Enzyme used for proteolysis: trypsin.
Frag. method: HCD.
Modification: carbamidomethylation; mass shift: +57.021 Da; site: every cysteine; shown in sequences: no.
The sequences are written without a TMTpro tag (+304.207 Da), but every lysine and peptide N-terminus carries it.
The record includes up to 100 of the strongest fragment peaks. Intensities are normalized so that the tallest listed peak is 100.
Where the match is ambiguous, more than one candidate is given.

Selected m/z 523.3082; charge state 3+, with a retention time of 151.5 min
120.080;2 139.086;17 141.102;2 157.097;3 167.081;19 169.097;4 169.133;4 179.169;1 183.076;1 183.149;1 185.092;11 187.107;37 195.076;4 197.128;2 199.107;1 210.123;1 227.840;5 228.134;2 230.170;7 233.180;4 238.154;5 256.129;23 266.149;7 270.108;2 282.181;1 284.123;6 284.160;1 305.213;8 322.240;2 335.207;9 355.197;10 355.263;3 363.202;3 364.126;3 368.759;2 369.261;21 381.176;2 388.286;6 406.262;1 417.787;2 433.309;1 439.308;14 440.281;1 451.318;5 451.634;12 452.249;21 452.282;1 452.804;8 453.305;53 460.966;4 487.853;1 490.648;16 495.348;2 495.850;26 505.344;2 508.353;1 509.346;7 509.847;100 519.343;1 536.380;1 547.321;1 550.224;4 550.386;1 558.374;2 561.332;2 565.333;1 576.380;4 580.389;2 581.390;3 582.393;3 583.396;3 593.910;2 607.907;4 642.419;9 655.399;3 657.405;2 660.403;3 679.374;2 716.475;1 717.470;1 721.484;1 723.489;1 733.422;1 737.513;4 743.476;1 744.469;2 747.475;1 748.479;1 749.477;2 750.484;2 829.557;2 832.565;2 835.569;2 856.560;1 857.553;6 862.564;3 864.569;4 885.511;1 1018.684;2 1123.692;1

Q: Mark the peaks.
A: 187.11 -> y(2) | 550.22 -> y(5) | 737.51 -> b(1) | 369.26 -> b(1)^2 | 417.79 -> b(2)^2 | 453.31 -> b(3)^2 | 1018.68 -> b(4) | 509.85 -> b(4)^2 | 558.37 -> b(5)^2 | 607.91 -> b(6)^2 | 169.10 -> y(2)-H2O | 256.13 -> y(3)-H3PO4 | 355.20 -> y(4)-H3PO4 | 452.25 -> y(5)-H3PO4 | 565.33 -> y(6)-H3PO4 | 733.42 -> y(8)-H3PO4 | 642.42 -> b(7)-H3PO4^2 | 490.65 -> p-H3PO4^3 | 169.13 -> int. PV-CO | 197.13 -> int. PV | 282.18 -> int. PAL | 364.13 -> int. PVS(+79.97) | 305.21 -> tag ion

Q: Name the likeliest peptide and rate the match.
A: KPALPVS(+79.97)PA
Estimated confidence: near certain

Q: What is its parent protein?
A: Kanadaptin (SLC4A1AP, Q9BWU0), residues 22 to 30.

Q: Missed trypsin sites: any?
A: No missed sites.

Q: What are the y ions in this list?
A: y2 and y5.